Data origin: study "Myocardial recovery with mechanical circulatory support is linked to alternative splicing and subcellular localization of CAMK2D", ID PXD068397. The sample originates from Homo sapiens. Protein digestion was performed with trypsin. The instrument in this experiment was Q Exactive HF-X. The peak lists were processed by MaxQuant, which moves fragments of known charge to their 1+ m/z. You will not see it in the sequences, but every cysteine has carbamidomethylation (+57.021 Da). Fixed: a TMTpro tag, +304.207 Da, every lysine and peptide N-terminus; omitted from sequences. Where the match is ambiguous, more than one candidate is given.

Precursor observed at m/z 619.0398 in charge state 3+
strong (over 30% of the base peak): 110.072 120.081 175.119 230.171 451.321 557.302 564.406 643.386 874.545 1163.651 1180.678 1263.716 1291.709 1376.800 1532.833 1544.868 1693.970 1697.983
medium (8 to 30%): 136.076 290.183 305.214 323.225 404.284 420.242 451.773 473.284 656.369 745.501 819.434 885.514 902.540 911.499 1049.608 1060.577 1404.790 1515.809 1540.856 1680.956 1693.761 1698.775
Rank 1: RAQLEFNQIK [99%]
PTMs: only the fixed ones | Precursor error: +0.2 ppm | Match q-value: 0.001 | Measured neutral mass: 1854.098 Da | Specificity: one end was not made by the enzyme | Residues whose order the peaks leave open: R1-E5
Annotation: 451.32 y1 | 1163.65 b7 | 1291.71 b8 | 1263.72 a8 | 643.39 b3-NH3 | 120.08 immonium F | 1376.80 y9-H2O | 564.41 y2 | 874.55 a5 | 305.21 intact tag | 902.54 b5 | 451.77 b5(2+) | 885.51 b5-NH3 | 1404.79 b9 | 1049.61 b6